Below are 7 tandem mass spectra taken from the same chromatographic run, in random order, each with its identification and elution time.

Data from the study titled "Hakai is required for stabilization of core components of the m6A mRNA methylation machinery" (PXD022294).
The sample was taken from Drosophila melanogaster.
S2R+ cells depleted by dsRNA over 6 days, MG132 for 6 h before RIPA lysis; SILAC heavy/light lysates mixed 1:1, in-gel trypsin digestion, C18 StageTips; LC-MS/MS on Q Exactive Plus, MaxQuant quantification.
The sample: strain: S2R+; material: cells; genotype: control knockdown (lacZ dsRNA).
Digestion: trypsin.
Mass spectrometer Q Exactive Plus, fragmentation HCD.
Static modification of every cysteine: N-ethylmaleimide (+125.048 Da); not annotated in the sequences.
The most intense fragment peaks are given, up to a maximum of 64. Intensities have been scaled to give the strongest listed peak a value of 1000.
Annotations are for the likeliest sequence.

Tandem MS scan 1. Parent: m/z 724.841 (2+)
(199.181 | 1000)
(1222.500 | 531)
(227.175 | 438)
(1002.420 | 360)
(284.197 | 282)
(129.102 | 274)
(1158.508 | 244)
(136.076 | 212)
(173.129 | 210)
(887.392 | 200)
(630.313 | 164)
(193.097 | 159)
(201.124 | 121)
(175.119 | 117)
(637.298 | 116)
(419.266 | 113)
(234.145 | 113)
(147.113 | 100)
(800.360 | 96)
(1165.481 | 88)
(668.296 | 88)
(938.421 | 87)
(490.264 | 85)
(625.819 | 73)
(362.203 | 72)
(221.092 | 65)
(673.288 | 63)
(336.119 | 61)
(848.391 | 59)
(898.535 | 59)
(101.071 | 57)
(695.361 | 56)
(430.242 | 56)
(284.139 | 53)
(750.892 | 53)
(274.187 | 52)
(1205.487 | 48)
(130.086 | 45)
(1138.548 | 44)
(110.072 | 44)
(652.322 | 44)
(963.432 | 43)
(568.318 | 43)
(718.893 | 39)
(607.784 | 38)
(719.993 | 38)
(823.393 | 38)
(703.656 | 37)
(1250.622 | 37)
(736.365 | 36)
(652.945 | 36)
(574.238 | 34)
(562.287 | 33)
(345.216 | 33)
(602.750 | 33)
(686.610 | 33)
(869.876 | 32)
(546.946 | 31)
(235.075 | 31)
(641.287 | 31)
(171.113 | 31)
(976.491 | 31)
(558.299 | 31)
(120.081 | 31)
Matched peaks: 101.071 -> immonium Q; 129.102 -> y1-H2O; 130.086 -> y1-NH3; 136.076 -> immonium Y; 147.113 -> y1; 171.113 -> internal-LG; 193.097 -> internal-GY-CO; 199.181 -> a2; 221.092 -> internal-GY; 227.175 -> b2; 234.145 -> y2; 284.197 -> b3; 336.119 -> internal-GYD; 362.203 -> y3; 490.264 -> y4; 562.287 -> b5; 574.238 -> y9-H2O^2+; 602.750 -> y10-H2O^2+; 637.298 -> y5; 668.296 -> y11^2+; 736.365 -> y6-CH4SO; 800.360 -> y6; 823.393 -> y7-CH4SO; 887.392 -> y7; 938.421 -> y8-CH4SO; 1002.420 -> y8; 1158.508 -> y10-CH4SO; 1165.481 -> y9; 1205.487 -> y10-NH3; 1222.500 -> y10
Candidates, best first:
1) LLGYDSYM(ox)QQSK (confidence 0.99)
Elution time: 93.9 minutes

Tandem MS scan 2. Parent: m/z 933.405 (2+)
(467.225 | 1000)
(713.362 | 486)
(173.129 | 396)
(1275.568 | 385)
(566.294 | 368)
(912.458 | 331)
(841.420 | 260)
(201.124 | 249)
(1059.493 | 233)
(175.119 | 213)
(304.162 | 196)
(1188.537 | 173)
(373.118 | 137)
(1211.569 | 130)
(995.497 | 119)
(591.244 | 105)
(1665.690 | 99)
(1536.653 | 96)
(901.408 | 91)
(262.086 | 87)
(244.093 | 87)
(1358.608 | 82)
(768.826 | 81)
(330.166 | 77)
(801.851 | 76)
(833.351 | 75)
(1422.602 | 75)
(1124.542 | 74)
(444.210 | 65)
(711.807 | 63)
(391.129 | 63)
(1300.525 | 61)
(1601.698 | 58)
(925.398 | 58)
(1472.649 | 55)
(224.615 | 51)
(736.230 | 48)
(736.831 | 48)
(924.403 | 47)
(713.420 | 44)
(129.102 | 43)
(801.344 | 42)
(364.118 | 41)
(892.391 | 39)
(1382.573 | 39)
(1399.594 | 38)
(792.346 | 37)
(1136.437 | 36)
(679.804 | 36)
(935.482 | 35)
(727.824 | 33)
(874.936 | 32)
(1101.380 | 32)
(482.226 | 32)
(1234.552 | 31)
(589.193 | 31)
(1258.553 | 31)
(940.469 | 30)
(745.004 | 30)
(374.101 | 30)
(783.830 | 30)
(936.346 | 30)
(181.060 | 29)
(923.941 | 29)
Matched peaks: 173.129 -> a2; 175.119 -> y1; 201.124 -> b2; 244.093 -> internal-EN; 262.086 -> internal-NM(ox); 304.162 -> y2; 330.166 -> b3; 364.118 -> internal-M(ox)SE; 373.118 -> internal-ENM(ox)-H2O; 391.129 -> internal-ENM(ox); 444.210 -> b4; 467.225 -> y3; 566.294 -> y4; 591.244 -> b5; 679.804 -> y11-CH4SO^2+; 711.807 -> y11^2+; 713.362 -> y5; 736.831 -> y12-CH4SO^2+; 768.826 -> y12^2+; 801.344 -> y13-CH4SO^2+; 801.851 -> y13-CH4SO^2+ isotope; 833.351 -> y13^2+; 841.420 -> y6; 901.408 -> precursor-CH4SO^2+; 912.458 -> y7; 924.403 -> precursor-H2O^2+; 936.346 -> b8-H2O; 995.497 -> y8-CH4SO; 1059.493 -> y8; 1124.542 -> y9-CH4SO; 1188.537 -> y9; 1211.569 -> y10-CH4SO; 1258.553 -> y10-NH3; 1275.568 -> y10; 1300.525 -> b11; 1358.608 -> y11-CH4SO; 1382.573 -> b12-NH3; 1399.594 -> b12; 1422.602 -> y11; 1472.649 -> y12-CH4SO; 1536.653 -> y12; 1601.698 -> y13-CH4SO; 1665.690 -> y13
Candidates, best first:
1) TVENM(ox)SEM(ox)AQFVYER (confidence 0.99)
Elution time: 98.1 minutes

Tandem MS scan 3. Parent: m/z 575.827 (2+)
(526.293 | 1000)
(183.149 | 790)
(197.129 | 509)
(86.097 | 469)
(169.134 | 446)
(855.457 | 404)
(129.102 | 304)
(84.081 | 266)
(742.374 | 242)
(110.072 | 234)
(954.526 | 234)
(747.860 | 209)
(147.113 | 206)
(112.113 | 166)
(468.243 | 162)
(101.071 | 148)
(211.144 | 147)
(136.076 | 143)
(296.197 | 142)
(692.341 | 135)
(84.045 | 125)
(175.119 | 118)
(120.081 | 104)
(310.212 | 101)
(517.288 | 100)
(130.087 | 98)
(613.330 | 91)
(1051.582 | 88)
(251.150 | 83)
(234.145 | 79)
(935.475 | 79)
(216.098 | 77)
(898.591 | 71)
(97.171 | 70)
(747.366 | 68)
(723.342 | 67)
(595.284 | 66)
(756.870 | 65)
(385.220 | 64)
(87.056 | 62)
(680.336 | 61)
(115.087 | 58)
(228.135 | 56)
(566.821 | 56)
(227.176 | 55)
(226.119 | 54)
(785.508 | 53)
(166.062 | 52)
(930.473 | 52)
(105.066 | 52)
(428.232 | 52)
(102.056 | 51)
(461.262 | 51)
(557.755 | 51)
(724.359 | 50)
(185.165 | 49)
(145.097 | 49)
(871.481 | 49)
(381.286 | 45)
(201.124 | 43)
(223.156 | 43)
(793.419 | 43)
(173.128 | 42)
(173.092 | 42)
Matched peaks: 84.045 -> immonium E-H2O; 84.081 -> immonium K-NH3; 86.097 -> immonium L/I; 102.056 -> immonium E; 110.072 -> immonium H; 129.102 -> y1-H2O; 130.087 -> y1-NH3; 147.113 -> y1; 169.134 -> a2; 197.129 -> b2; 296.197 -> b3; 310.212 -> internal-PVI; 385.220 -> y3; 428.232 -> y7^2+; 517.288 -> y9-H2O^2+; 526.293 -> y9^2+; 566.821 -> precursor-H2O^2+; 613.330 -> y5; 724.359 -> y6-H2O; 742.374 -> y6; 855.457 -> y7; 954.526 -> y8; 1051.582 -> y9
Candidates, best first:
1) VPVIEVETHK (confidence 0.99)
Elution time: 79.0 minutes

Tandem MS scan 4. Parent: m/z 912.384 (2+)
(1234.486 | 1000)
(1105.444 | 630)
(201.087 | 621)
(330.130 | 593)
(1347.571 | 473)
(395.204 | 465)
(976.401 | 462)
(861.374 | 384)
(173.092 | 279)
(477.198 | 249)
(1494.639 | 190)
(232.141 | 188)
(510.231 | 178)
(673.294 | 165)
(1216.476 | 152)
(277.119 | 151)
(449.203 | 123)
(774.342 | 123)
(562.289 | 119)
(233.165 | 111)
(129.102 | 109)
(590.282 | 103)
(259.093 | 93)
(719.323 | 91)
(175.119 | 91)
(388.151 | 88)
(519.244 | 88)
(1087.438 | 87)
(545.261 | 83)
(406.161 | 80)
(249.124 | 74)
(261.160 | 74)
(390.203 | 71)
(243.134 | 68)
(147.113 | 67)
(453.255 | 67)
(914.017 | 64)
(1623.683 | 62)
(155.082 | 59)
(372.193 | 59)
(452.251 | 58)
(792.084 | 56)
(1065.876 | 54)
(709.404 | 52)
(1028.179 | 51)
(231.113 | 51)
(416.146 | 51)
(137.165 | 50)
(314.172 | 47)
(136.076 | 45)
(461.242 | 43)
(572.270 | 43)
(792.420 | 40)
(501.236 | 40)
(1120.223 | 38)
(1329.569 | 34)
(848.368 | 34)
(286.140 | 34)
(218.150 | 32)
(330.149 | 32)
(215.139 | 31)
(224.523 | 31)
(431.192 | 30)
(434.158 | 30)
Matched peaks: 136.076 -> immonium Y; 173.092 -> a2; 175.119 -> y1; 201.087 -> b2; 215.139 -> internal-LE-CO; 232.141 -> y2; 233.165 -> internal-FL-CO; 243.134 -> internal-LE; 249.124 -> internal-EF-CO; 259.093 -> internal-EE; 261.160 -> internal-FL; 277.119 -> internal-EF; 330.130 -> b3; 372.193 -> internal-EFL-H2O; 388.151 -> internal-EEF-H2O; 390.203 -> internal-EFL; 395.204 -> y3; 406.161 -> internal-EEF; 431.192 -> y7^2+; 449.203 -> a4; 477.198 -> b4; 510.231 -> y4; 519.244 -> internal-EEFL; 562.289 -> a5; 572.270 -> b5-H2O; 590.282 -> b5; 673.294 -> y5; 719.323 -> b6; 774.342 -> y6; 848.368 -> b7; 861.374 -> y7; 976.401 -> y8; 1087.438 -> y9-H2O; 1105.444 -> y9; 1216.476 -> y10-H2O; 1234.486 -> y10; 1329.569 -> y11-H2O; 1347.571 -> y11; 1494.639 -> y12; 1623.683 -> y13
Candidates, best first:
1) AEEFLEEDSTYDYGR (confidence 0.99)
Elution time: 124.6 minutes

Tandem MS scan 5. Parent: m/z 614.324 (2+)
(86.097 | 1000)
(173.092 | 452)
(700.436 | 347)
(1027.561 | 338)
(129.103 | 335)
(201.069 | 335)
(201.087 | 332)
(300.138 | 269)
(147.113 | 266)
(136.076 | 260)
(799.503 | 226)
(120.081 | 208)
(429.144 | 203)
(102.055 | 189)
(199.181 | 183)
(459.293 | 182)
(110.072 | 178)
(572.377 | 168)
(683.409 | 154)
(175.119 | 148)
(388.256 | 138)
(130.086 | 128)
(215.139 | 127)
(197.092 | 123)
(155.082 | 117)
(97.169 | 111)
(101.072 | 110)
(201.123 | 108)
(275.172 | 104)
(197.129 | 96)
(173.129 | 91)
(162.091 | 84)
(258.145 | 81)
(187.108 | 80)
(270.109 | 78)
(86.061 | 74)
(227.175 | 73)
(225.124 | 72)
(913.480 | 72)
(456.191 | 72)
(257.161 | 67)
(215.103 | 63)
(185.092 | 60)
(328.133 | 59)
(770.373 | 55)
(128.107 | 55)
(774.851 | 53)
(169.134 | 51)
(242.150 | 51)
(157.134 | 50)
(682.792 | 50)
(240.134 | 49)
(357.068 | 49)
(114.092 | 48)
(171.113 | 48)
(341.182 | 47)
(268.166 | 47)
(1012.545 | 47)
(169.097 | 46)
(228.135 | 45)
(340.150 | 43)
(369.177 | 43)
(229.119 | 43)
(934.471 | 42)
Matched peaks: 86.097 -> immonium L/I; 101.072 -> immonium Q; 102.055 -> immonium E; 129.103 -> y1-H2O; 130.086 -> y1-NH3; 147.113 -> y1; 173.092 -> a2; 201.087 -> b2; 228.135 -> internal-VQ; 242.150 -> internal-QL; 257.161 -> y2-H2O; 258.145 -> y2-NH3; 275.172 -> y2; 300.138 -> internal-CV-CO; 328.133 -> internal-CV; 388.256 -> y3; 429.144 -> b3; 456.191 -> internal-CVQ; 459.293 -> y4; 572.377 -> y5; 683.409 -> y6-NH3; 700.436 -> y6; 799.503 -> y7; 1027.561 -> y8
Candidates, best first:
1) AECVQLALQK (confidence 0.99)
Elution time: 122.3 minutes

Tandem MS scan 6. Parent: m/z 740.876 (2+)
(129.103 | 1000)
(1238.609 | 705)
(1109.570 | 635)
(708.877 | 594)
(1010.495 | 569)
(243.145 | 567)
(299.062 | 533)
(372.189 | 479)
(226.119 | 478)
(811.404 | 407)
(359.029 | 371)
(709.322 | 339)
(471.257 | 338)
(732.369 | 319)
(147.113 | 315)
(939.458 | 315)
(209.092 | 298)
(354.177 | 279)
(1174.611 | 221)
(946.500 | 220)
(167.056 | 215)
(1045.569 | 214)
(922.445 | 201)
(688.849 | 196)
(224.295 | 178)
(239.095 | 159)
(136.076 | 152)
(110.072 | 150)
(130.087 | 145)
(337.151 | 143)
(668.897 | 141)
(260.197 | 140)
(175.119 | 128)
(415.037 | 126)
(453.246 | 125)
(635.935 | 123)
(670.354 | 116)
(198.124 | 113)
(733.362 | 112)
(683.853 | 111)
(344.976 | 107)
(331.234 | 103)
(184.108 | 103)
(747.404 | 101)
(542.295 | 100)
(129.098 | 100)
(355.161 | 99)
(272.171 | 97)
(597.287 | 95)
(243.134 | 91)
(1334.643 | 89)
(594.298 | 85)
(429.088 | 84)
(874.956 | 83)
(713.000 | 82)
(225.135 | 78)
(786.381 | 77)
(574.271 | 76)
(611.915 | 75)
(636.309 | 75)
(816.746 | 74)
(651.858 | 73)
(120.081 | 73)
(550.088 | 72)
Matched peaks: 120.081 -> immonium F; 129.103 -> y1-H2O; 130.087 -> y1-NH3; 147.113 -> y1; 225.135 -> b2-H2O; 226.119 -> b2-NH3; 243.145 -> b2; 260.197 -> y2; 331.234 -> y3; 354.177 -> b3-H2O; 355.161 -> b3-NH3; 372.189 -> b3; 453.246 -> b4-H2O; 471.257 -> b4; 542.295 -> b5; 651.858 -> y12-CH4SO^2+; 670.354 -> b6; 683.853 -> y12^2+; 708.877 -> precursor-CH4SO^2+; 732.369 -> precursor-NH3^2+; 747.404 -> y7-CH4SO; 811.404 -> y7; 939.458 -> y8; 946.500 -> y9-CH4SO; 1010.495 -> y9; 1045.569 -> y10-CH4SO; 1109.570 -> y10; 1174.611 -> y11-CH4SO; 1238.609 -> y11; 1334.643 -> b12
Candidates, best first:
1) NKEVAQGFM(ox)EAIK (confidence 0.99)
Elution time: 83.0 minutes

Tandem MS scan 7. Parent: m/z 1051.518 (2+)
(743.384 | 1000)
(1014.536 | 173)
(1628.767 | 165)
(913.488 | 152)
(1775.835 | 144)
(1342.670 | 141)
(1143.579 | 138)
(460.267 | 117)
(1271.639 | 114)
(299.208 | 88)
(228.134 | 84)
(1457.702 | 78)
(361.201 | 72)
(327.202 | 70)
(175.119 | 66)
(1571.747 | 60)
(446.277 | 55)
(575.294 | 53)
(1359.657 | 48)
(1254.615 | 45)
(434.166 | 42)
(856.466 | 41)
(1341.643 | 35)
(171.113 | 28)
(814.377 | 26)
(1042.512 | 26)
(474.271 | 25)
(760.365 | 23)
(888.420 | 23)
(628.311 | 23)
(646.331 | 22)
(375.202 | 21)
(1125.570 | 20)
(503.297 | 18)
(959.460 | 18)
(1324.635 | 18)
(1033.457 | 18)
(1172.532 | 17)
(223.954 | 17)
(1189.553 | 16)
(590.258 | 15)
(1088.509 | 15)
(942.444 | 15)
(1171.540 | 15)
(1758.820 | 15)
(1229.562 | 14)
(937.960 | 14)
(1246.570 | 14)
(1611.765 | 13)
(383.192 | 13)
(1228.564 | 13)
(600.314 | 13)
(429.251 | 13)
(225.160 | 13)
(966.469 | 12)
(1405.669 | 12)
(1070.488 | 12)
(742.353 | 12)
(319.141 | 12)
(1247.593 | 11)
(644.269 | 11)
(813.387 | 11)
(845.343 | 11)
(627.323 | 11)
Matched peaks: 171.113 -> b2; 175.119 -> y1; 228.134 -> b3; 299.208 -> a4; 319.141 -> internal-FGN; 327.202 -> b4; 361.201 -> y2; 383.192 -> internal-PADV; 434.166 -> internal-FGND; 446.277 -> a5; 460.267 -> y3; 474.271 -> b5; 575.294 -> y4; 627.323 -> b7-H2O; 628.311 -> b7-NH3; 646.331 -> y5; 742.353 -> b8-H2O; 743.384 -> y6; 760.365 -> b8; 813.387 -> b9-H2O; 814.377 -> b9-NH3; 856.466 -> y7; 888.420 -> y16^2+; 913.488 -> y8; 937.960 -> y17^2+; 959.460 -> b10; 966.469 -> y18^2+; 1014.536 -> y9; 1042.512 -> precursor-H2O^2+; 1070.488 -> b11-H2O; 1088.509 -> b11; 1125.570 -> y10-H2O; 1143.579 -> y10; 1171.540 -> b12-H2O; 1172.532 -> b12-NH3; 1189.553 -> b12; 1228.564 -> b13-H2O; 1229.562 -> b13-H2O isotope; 1246.570 -> b13; 1254.615 -> y11-NH3; 1271.639 -> y11; 1341.643 -> b14-H2O; 1342.670 -> y12; 1359.657 -> b14; 1457.702 -> y13; 1571.747 -> y14; 1628.767 -> y15; 1758.820 -> y16-NH3; 1775.835 -> y16
Candidates, best first:
1) GIGVFGNDAQETGIPADVWR (confidence 0.99)
Elution time: 194.0 minutes